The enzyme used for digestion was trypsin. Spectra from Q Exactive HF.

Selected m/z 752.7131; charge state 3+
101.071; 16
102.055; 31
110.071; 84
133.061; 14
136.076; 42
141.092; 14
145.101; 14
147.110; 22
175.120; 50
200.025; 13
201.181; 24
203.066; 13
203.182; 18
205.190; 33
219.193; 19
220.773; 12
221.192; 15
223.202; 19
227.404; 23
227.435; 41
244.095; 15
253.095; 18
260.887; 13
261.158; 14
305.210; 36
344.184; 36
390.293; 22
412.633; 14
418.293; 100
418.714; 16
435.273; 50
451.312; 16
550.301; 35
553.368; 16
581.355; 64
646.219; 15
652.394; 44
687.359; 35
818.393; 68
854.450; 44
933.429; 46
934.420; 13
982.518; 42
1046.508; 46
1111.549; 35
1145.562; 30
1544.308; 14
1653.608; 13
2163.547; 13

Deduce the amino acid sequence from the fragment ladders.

At charge 3+, a precursor m/z of 752.7131 gives a neutral mass of 2255.117 Da.

y fragments, read from the C-terminus, starting with one water and one proton (19.018):
y1 175.120: +156.102 = R
y3 435.273: +260.153 = possibly F + L/I
y4 550.301: +115.028 = D
y5 687.359: +137.058 = H
y6 818.393: +131.034 = M
y7 933.429: +115.036 = D
y8 1046.508: +113.079 = L/I
y9 1145.562: +99.054 = V
Remainder from the last y ion to MH+: 1110.56 = a gap of unknown composition

From a start of one proton (1.007), the b ions read from the N-terminal end:
b1 418.293: +417.286 = L/I with the terminal +304.21
b2 581.355: +163.062 = Y
b3 652.394: +71.039 = A
b5 854.450: +202.056 = possibly D + S
b6 982.518: +128.068 = Q
b7 1111.549: +129.031 = E

That gives (itraq8)-LYA{202.056}QEVLDMHD{260.153}R; these steps do not settle the rest. I and L are not distinguished.

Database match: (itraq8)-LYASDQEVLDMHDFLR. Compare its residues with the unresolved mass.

SD accounts for the 202.056 gap (calc. 202.059).
FL accounts for the 260.153 gap (calc. 260.152).
Whole peptide: calculated 2255.120 Da, measured 2255.117.

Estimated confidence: near certain
Assigned peaks:
101.071 → imm. Q
102.055 → imm. E
110.071 → imm. H
136.076 → imm. Y
175.120 → y_1
203.066 → int. SD
244.095 → int. DQ
253.095 → int. HD
261.158 → int. FL
305.210 → tag ion
344.184 → y_5++
418.293 → b_1
435.273 → y_3
550.301 → y_4
553.368 → a_2
581.355 → b_2
652.394 → b_3
687.359 → y_5
818.393 → y_6
854.450 → b_5
933.429 → y_7
982.518 → b_6
1046.508 → y_8
1111.549 → b_7
1145.562 → y_9